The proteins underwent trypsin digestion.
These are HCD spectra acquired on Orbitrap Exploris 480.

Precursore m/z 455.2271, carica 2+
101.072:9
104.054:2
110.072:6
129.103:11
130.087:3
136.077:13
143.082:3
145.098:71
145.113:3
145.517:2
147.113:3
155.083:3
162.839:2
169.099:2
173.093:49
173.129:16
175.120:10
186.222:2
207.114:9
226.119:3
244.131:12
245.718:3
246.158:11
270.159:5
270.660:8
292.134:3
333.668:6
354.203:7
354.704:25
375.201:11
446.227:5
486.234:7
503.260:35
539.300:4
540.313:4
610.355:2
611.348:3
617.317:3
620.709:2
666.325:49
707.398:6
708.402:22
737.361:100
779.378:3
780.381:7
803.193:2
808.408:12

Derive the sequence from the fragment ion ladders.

The precursor has m/z 455.2271 and charge 2+, which gives a neutral mass of 908.440 Da.

y ladder as read from the C-terminus, with water plus a proton (19.018) as the base:
y1 175.120: +156.102 = R
y2 246.158: +71.038 = A
y3 375.201: +129.043 = E
y4 503.260: +128.059 = Q
y5 666.325: +163.065 = Y
y6 737.361: +71.036 = A
y7 808.408: +71.047 = A
Step from the final y ion to the whole peptide (MH+): 101.04 = T

b fragments, read from the N-terminus, starting with one proton (1.007):
b2 173.093: +172.086 = a mass that would fit A + T
b3 244.131: +71.038 = A

The match is TAAYQEAR (calculated mass 908.435 Da).

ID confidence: very strong, 99%
Peak labels:
  101.072 Imm-Q
  136.077 Imm-Y
  143.082 internal AA
  145.098 a2
  155.083 b2-H2O
  173.093 b2
  175.120 y1
  226.119 b3-H2O
  244.131 b3
  246.158 y2
  333.668 y5++
  375.201 y3
  446.227 prec-H2O++
  486.234 y4-NH3
  503.260 y4
  666.325 y5
  737.361 y6
  808.408 y7